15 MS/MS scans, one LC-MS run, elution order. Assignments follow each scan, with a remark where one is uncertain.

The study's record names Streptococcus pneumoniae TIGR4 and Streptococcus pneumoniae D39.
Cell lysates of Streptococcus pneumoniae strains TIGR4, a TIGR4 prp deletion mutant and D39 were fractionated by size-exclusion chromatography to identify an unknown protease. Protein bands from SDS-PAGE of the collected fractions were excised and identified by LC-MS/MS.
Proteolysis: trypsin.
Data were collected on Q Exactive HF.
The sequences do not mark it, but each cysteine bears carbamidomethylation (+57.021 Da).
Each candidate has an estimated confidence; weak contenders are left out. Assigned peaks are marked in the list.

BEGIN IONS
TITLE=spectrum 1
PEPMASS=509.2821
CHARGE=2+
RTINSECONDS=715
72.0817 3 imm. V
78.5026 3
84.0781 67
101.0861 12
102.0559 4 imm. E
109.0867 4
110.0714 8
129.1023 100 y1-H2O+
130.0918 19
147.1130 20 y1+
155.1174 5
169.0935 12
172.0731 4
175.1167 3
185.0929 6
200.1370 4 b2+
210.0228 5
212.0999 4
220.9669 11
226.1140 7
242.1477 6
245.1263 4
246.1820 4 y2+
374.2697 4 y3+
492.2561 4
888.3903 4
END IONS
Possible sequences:
* KAAEEDKVK (90%)
Protein match: Choline binding protein A (cbpA, A0A0H2ZLS0); Taxon: Streptococcus pneumoniae

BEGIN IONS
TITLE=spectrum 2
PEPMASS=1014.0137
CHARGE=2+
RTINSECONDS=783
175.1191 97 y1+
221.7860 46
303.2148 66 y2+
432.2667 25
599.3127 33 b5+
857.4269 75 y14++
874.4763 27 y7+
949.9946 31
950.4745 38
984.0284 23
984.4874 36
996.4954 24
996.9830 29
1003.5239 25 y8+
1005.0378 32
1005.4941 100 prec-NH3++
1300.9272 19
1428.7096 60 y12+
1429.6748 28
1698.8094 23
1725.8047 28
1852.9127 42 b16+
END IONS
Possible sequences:
* ALEERPAQEEGQKEEKR (90%)
Protein match: Small ribosomal subunit protein bS1 (rpsA, Q8CWR9); Taxon: Streptococcus pneumoniae

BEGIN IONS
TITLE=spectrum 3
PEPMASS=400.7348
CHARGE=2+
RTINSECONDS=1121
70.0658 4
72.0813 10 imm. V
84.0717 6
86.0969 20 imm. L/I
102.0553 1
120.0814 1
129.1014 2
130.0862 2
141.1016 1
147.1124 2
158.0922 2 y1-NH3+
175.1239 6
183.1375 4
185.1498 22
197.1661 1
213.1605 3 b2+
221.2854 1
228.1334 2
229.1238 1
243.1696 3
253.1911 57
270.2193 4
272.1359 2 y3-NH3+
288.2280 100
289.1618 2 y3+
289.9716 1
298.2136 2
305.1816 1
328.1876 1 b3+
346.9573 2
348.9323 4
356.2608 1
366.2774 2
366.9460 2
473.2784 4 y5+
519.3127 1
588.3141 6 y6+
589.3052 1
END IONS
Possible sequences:
* VIDALGGR (90%)
Protein match: PTS system sucrose-specific EIIBCA component (SPD_1532, A0A0H2ZRJ4); Taxon: Streptococcus pneumoniae

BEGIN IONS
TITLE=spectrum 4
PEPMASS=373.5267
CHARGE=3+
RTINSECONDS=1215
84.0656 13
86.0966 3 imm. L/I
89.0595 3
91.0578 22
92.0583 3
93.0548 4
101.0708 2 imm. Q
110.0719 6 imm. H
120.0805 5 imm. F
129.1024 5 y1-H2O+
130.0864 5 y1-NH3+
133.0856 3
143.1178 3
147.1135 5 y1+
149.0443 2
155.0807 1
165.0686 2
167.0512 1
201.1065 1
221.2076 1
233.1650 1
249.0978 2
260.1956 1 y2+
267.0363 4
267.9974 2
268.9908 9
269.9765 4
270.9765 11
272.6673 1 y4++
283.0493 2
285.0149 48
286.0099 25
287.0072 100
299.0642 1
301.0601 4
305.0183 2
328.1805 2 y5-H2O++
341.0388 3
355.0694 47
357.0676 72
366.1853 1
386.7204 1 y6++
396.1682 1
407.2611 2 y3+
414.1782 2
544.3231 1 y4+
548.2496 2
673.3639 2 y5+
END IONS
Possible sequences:
* M[Oxidation]QAVEHFIK (90%)
Protein match: Aminopeptidase (pepN, A0A0H2ZN13); Taxon: Streptococcus pneumoniae

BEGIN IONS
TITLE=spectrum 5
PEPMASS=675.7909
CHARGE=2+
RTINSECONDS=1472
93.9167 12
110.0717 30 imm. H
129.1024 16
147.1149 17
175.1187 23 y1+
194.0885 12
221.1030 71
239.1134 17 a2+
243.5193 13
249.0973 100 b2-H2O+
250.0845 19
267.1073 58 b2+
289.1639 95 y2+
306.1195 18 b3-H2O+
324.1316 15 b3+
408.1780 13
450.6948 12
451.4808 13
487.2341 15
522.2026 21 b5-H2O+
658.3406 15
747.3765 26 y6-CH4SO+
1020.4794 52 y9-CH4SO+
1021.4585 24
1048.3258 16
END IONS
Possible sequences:
* EHGTDFLM[Oxidation]DNR (90%)
Protein match: Asparagine--tRNA ligase (asnS, Q04JK7); Taxon: Streptococcus pneumoniae

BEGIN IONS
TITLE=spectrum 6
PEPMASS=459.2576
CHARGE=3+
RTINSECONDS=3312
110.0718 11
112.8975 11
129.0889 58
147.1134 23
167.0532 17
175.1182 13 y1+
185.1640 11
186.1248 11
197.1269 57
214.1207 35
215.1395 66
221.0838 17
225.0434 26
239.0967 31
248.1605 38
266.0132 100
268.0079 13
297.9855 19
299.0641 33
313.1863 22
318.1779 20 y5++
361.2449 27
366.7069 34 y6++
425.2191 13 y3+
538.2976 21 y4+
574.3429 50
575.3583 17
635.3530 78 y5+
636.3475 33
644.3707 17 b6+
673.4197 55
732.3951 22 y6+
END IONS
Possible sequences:
* KAETTLPPLYSR (90%)
Protein match: Dihydroxy-acid dehydratase (ilvD, Q04I44); Taxon: Streptococcus pneumoniae

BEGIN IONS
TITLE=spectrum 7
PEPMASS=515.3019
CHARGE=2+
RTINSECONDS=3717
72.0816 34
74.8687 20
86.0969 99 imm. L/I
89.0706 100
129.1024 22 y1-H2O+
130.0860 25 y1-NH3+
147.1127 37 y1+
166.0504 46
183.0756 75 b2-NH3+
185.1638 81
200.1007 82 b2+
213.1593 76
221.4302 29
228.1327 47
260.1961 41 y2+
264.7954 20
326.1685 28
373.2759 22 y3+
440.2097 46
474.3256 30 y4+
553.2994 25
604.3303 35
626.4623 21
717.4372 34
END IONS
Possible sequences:
* AQNLETILK (99%)
Protein match: Capsular polysaccharide biosynthesis protein Cps4F (cps4F, A0A0H2UNL7); Taxon: Streptococcus pneumoniae

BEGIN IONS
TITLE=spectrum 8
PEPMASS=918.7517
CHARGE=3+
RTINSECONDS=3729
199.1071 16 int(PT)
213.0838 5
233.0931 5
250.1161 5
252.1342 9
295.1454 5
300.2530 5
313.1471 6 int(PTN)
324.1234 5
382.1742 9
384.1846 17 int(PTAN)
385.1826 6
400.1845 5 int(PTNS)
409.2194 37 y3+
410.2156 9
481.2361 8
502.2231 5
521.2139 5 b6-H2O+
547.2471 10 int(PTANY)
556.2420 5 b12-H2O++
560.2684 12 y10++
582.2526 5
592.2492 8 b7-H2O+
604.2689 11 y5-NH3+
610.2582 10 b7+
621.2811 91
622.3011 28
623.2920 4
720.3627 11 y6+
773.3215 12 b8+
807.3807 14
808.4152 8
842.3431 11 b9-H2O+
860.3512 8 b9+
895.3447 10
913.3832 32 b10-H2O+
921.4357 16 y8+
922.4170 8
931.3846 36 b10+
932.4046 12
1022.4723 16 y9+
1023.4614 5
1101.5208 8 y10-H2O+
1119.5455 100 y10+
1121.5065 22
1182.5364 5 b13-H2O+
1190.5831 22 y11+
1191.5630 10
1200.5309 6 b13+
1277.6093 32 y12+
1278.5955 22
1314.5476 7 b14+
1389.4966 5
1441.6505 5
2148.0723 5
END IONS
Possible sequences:
* EGHTGGAYSAPTANYSAPTNSVPDFSR (99%)
Protein match: Single-stranded DNA-binding protein (ssb, P66854); Taxon: Streptococcus pneumoniae

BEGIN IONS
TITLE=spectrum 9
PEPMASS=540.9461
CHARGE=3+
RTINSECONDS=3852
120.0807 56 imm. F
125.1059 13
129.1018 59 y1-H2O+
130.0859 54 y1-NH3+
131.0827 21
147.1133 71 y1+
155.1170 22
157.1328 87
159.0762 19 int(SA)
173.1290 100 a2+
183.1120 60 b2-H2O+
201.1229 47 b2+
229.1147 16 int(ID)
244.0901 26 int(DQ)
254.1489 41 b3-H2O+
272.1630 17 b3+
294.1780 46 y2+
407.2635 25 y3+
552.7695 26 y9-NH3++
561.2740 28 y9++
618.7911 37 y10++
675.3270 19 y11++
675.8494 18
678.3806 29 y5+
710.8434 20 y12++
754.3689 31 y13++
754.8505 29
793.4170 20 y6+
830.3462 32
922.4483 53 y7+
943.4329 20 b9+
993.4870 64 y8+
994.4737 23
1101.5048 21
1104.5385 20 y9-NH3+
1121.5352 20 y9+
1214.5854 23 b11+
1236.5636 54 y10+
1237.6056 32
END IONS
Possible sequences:
* LSAIDQAEDRDLFK (99%)
Protein match: Carbamoyl phosphate synthase large chain (carB, Q04K48); Taxon: Streptococcus pneumoniae

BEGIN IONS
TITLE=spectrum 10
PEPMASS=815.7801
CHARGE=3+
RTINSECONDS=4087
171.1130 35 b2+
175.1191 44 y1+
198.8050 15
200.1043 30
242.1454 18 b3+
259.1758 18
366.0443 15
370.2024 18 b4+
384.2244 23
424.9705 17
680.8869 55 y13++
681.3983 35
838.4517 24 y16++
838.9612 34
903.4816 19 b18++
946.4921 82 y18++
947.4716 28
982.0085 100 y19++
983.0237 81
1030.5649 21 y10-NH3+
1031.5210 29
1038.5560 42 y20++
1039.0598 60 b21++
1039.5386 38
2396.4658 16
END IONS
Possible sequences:
* VAAQLASESIDVTLPGRPVATGHR (90%)
Protein match: Phenylalanine--tRNA ligase alpha subunit (pheS, Q04LU1); Taxon: Streptococcus pneumoniae

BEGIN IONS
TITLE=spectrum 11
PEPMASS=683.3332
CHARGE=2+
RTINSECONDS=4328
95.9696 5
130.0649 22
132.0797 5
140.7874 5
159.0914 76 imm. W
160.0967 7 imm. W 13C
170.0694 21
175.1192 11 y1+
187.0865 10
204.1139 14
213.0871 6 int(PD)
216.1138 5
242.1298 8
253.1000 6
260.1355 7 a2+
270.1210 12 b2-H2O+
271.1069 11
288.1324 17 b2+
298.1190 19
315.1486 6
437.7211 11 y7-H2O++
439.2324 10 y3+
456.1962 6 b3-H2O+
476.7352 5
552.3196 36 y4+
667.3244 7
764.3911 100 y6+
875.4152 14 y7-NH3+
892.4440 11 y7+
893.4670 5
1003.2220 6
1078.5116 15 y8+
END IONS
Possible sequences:
* WTWQPDITYR (99%)
Protein match: Glucose-6-phosphate 1-dehydrogenase (zwf, O54537); Taxon: Streptococcus pneumoniae

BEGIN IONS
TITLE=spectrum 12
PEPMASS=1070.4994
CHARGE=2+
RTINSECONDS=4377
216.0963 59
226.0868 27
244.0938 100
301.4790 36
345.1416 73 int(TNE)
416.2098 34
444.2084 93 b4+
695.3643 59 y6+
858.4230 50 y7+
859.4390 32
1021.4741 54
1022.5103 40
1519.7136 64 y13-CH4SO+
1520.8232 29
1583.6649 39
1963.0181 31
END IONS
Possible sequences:
* VTNEITNAM[Oxidation]EYYNSSFLK (60%)

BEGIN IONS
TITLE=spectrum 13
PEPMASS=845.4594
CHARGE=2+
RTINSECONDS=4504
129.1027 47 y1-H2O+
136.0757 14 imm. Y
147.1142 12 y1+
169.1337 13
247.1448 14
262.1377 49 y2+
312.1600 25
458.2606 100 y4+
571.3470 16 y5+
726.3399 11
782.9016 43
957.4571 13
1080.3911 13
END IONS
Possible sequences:
* KLYSTYLSYLPVDK (90%)
Protein match: Capsular polysaccharide biosynthesis protein Cps4K (cps4K, A0A0H2UNG2); Taxon: Streptococcus pneumoniae

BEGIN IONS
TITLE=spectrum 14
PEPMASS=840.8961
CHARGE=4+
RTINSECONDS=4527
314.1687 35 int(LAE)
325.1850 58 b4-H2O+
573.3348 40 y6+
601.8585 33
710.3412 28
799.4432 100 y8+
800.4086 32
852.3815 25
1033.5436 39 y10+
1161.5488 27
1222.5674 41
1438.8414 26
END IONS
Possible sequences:
* GATILAEVVGYGNTCDAYHM[Oxidation]TSPHPEGQGAIK (60%)

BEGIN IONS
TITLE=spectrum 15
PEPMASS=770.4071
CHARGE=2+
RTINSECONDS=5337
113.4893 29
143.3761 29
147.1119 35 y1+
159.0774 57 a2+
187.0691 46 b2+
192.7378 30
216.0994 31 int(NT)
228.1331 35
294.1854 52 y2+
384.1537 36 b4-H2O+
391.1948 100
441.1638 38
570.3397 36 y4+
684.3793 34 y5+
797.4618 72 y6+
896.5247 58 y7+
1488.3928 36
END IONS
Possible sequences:
* DANTELVLNYLFK (99%)
Protein match: DNA topoisomerase 4 subunit A (parC, P72525); Taxon: Streptococcus pneumoniae